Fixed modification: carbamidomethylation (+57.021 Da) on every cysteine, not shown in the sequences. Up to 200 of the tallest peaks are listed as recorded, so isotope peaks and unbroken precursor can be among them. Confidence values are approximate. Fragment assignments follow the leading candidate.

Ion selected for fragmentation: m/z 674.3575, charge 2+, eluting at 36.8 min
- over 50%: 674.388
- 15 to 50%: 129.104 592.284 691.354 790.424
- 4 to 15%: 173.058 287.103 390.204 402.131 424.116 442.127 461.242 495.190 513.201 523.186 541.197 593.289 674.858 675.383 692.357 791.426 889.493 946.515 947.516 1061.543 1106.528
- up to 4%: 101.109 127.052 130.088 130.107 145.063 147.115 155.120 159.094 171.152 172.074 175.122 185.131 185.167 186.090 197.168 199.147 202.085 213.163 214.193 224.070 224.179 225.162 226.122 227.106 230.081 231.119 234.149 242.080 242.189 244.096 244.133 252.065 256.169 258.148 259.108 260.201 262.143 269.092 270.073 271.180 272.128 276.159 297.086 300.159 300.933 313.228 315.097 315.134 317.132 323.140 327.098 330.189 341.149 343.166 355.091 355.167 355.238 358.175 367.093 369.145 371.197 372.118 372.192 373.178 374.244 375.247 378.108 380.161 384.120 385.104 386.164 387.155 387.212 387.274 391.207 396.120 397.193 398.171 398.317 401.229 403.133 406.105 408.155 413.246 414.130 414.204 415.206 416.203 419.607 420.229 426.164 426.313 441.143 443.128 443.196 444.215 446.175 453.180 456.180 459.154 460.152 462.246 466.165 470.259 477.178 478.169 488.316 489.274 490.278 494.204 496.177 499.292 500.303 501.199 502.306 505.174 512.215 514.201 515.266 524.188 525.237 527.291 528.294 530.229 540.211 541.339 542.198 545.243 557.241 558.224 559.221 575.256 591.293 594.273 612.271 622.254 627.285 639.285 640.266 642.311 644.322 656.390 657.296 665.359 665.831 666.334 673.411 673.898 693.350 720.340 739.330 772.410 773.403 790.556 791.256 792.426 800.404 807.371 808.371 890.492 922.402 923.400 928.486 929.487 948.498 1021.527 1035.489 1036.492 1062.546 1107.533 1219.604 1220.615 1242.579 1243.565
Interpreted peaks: y1 +K 147.115, y2 +S 234.149, y3 +W 420.229, y5 +GN 591.293, y6 +E 720.340, y7 +S 807.371, y8 +D 922.402, y9 +L 1035.489, y10 +A 1106.528, y11 +I 1219.604, b2 +KI 242.189, b3 +A 313.228, b4 +L 426.313, b5 +D 541.339, b9 928.486, y1-H2O 129.104, y1-NH3 130.088, b2-H2O 224.179, b2-NH3 225.162, a1 101.109, a2 214.193, a4 398.317, precursor-H2O(2+) 665.359, imm W 159.094, y1-H2O isotope 130.107, y7 isotope 808.371, y8 isotope 923.400, b9 isotope 929.487, y9 isotope 1036.492, y10 isotope 1107.533, y11 isotope 1220.615
Suggested sequence: KIALDSEGNWSK
ID confidence: probable
Error: +12.9 ppm
Explained intensity: 11%
Backbone bonds with an ion: 10 of 11
Protein: Glycine--tRNA ligase beta subunit (glyS, A0AAW8RCC2)
Position in protein: 77-88
Probably co-isolated: DGNDGVVVMANEK, charge 2, m/z 674.33; its peaks: b2 173.058, y2 276.159, b3 287.103, y3 390.204, b4 402.131, b5 459.154, y4 461.242, b6 558.224, y5 592.284, b7 657.296, y6 691.354, y7 790.424, y8 889.493, y9 946.515, y10 1061.543

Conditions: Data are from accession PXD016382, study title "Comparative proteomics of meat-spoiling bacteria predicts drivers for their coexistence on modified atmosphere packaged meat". The sample: material: bacterial cells; medium: meat simulation medium; time: exponential growth phase. Cleavage enzyme: trypsin. The measurements used Q Exactive HF-X as the mass spectrometer and HCD for fragmentation.